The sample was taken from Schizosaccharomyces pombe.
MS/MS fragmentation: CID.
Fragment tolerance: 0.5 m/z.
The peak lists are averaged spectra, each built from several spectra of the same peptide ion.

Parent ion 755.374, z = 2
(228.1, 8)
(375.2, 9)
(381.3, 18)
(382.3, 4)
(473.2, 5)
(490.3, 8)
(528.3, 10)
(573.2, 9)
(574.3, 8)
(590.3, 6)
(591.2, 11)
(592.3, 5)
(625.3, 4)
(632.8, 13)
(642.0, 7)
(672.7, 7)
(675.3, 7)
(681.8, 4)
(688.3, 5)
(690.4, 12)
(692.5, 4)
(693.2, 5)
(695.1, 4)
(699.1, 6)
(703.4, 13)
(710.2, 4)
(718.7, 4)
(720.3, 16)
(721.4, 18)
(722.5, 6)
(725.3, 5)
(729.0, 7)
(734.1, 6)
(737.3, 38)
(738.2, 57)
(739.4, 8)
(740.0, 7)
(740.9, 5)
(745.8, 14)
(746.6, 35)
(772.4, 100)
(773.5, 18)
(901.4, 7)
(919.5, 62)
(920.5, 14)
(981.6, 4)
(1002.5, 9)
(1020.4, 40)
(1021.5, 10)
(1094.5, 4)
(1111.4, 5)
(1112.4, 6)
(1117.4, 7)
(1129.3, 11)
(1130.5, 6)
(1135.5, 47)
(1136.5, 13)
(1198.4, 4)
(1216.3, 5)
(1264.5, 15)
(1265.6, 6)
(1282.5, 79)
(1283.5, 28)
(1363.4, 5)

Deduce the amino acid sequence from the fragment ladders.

The 2+ precursor ion, m/z 755.374, has neutral mass 1508.733 Da.

y ladder, starting at 19.018 for water plus a proton, read from the C-terminus:
y? 381.3: +362.3 = an unresolved gap
y? 528.3: +147.0 = F
y? 675.3: +147.0 = F
y? 772.4: +97.1 = P
y? 919.5: +147.1 = F
y? 1020.4: +100.9 = T
y? 1135.5: +115.1 = D
y? 1282.5: +147.0 = F
From: last y ion; to: whole peptide (MH+); difference: 227.2 = a gap consistent with A + R, or K/Q + V, or L/I + N

For the b series, read from the N-terminus and start from a proton (1.007):
b2 228.1: +227.1 = a gap consistent with A + R, or K/Q + V, or L/I + N
b3 375.2: +147.1 = F
b4 490.3: +115.1 = D
b5 591.2: +100.9 = T
b6 738.2: +147.0 = F
b? 1129.3: +391.1 = an unresolved gap
b? 1363.4: +234.1 = an unresolved gap
MH+ less water exceeds the last b ion by 128.3, corresponding to K/Q

Combined: [227.1]FDTFPFF[234.1](K/Q). These steps give only the mass of each gap.

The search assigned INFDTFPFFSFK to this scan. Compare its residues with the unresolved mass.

227.1 = IN (calculated 227.127)
234.1 = SF (calculated 234.100)
Peptide mass: 1508.734 Da (calculated).

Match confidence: high, 99%
Interpreted peaks: b(2)+ (228.1), b(3)+ (375.2), y(3)+ (381.3), y(3)+ M+1 (382.3), b(4)-NH3+ (473.2), b(4)+ (490.3), y(4)+ (528.3), b(5)-H2O+ (573.2), b(5)+ (591.2), b(5)+ M+1 (592.3), y(10)-H2O++ (632.8), y(10)++ (642.0), y(5)+ (675.3), b(6)-H2O+ (720.3), b(6)-NH3+ (721.4), b(6)-NH3+ M+1 (722.5), b(6)+ (738.2), prec-H2O++ (746.6), y(6)+ (772.4), y(6)+ M+1 (773.5), y(7)-H2O+ (901.4), y(7)+ (919.5), y(7)+ M+1 (920.5), y(8)-H2O+ (1002.5), y(8)+ (1020.4), y(8)+ M+1 (1021.5), b(9)-H2O+ (1111.4), b(9)-NH3+ (1112.4), y(9)-H2O+ (1117.4), b(9)+ (1129.3), b(9)+ M+1 (1130.5), y(9)+ (1135.5), y(9)+ M+1 (1136.5), b(10)-H2O+ (1198.4), y(10)-H2O+ (1264.5), y(10)+ (1282.5), y(10)+ M+1 (1283.5), b(11)+ (1363.4)